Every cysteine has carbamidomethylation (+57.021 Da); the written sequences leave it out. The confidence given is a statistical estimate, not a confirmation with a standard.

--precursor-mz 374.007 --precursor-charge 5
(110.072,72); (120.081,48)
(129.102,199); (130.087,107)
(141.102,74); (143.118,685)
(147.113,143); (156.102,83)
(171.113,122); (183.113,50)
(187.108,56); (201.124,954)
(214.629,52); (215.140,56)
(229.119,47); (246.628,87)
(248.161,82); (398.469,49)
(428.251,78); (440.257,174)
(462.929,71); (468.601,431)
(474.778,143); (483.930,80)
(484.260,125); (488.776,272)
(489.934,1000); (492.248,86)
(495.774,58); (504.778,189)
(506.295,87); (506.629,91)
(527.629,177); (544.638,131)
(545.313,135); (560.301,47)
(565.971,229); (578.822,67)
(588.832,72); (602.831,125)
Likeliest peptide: AVDIGERIGARVHPM[+15.9949]TK - 90%
Mods: oxidation on M15 | Molecular formula: C79H136N26O24S | Cleavages seen: 6 of 16 | From protein: Alanine--glyoxylate aminotransferase (AGXT, P21549) | Location: 112-128 | Taxon: Homo sapiens
Fragment matches:
- 110.072: Imm-H
- 129.102: y1-H2O
- 130.087: y1-NH3
- 143.118: a2
- 147.113: y1
- 171.113: b2
- 201.124: internal DI-CO
- 214.629: y4-CH4SO²⁺
- 229.119: internal DI
- 246.628: y4²⁺
- 248.161: y2
- 428.251: y4-CH4SO
- 489.934: y13³⁺
- 492.248: y4
- 527.629: y14³⁺
- 565.971: y15³⁺

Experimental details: The sample was taken from Homo sapiens. Conditions of this sample: method: Q Exactive, LC-MS/MS. The peptides come from proteins digested with trypsin. Precursor fragmentation: HCD.